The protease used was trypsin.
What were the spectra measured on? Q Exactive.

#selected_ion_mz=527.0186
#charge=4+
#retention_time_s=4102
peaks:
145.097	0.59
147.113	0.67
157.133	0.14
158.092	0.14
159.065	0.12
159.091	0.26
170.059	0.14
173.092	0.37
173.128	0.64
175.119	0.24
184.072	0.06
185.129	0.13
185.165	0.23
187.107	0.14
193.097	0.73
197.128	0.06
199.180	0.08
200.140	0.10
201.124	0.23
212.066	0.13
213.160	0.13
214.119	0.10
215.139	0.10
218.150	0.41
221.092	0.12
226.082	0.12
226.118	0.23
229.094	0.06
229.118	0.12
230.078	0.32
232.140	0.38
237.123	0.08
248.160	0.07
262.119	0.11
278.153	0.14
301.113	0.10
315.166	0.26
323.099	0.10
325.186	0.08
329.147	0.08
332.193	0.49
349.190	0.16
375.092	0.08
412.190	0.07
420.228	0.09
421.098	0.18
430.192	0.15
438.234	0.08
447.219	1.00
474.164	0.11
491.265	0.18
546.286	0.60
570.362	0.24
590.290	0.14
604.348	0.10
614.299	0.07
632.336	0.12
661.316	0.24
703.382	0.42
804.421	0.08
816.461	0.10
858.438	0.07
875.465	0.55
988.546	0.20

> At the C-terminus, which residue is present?
Lysine, written K.

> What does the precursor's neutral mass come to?
2104.045 Da, the result of (m/z minus 1.00728) times 4.

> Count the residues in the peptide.
Number of residues: 19.

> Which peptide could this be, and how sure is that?
TAIKNFEALVENNDVDNAK
Chance of being right: 0.99
Alternative assignments: none

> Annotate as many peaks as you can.
145.097 is a2 | 147.113 is y1 | 157.133 is int(AI-CO) | 173.092 is b2 | 185.129 is int(AI) | 185.165 is int(LV-CO) | 200.140 is y2-H2O | 201.124 is y2-NH3 | 213.160 is int(LV) | 218.150 is y2 | 229.094 is int(NN) | 229.118 is int(VE) | 230.078 is int(ND) | 262.119 is int(NF) | 301.113 is int(DNA) | 315.166 is y3-NH3 | 329.147 is int(NDV) | 332.193 is y3 | 430.192 is y4-NH3 | 438.234 is b8(2+) | 447.219 is y4 | 546.286 is y5 | 661.316 is y6 | 804.421 is b7 | 858.438 is b8-NH3 | 875.465 is b8 | 988.546 is b9

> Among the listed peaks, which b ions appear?
b2, b7, b8 and b9.

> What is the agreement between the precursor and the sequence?
Error in ppm: +0.8 (calculated m/z 527.0182).

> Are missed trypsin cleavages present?
Count: 1. Location: after K4.

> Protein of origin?
Small ribosomal subunit protein bS20 (rpsT, A0A0B6AMC6), residues 30 to 48.